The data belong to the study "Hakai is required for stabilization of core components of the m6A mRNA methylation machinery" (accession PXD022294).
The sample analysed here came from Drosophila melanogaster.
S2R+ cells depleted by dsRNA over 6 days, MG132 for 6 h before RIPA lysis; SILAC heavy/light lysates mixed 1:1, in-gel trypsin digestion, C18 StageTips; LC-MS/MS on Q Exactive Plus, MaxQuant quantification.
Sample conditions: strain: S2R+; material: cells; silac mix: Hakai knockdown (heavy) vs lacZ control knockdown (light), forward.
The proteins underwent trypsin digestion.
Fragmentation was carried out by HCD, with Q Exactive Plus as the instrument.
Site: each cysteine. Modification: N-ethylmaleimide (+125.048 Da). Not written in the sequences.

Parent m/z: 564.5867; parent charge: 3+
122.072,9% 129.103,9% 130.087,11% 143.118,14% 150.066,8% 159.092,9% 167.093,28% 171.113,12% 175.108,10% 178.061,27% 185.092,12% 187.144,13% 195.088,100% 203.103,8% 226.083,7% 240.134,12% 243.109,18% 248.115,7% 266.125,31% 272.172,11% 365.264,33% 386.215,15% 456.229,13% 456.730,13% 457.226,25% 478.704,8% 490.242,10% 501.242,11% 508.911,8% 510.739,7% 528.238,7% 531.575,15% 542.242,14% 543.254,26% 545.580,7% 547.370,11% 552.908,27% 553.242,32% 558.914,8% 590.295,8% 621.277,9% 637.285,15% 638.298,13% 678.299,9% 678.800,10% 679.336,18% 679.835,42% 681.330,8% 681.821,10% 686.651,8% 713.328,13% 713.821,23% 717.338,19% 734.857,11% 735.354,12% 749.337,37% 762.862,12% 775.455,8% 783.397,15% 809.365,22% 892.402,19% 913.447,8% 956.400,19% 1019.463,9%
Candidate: GHAANWVM[+15.9949]GNHDNPR (99%)
Modifications: oxidation on M8
Error: +0.0 ppm
Share of listed intensity explained: 46%
Bonds covered: 12 of 14
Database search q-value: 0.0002
Observed mass: 1690.738 Da
Assignments: 159.092 [immonium W]; 167.093 [a2]; 195.088 [b2]; 248.115 [b3-H2O]; 266.125 [b3]; 272.172 [y2]; 386.215 [y3]; 478.704 [y8^2]; 501.242 [y4]; 528.238 [y9^2]; 543.254 [precursor-CH4SO^3]; 545.580 [y14^3]; 558.914 [precursor-NH3^3]; 621.277 [y10^2]; 637.285 [b6]; 638.298 [y5]; 678.299 [y11^2]; 678.800 [y11^2 iso1]; 681.821 [y12-CH4SO^2]; 713.821 [y12^2]; 717.338 [y13-CH4SO^2]; 749.337 [y13^2]; 809.365 [y7]; 892.402 [y8-CH4SO]; 956.400 [y8]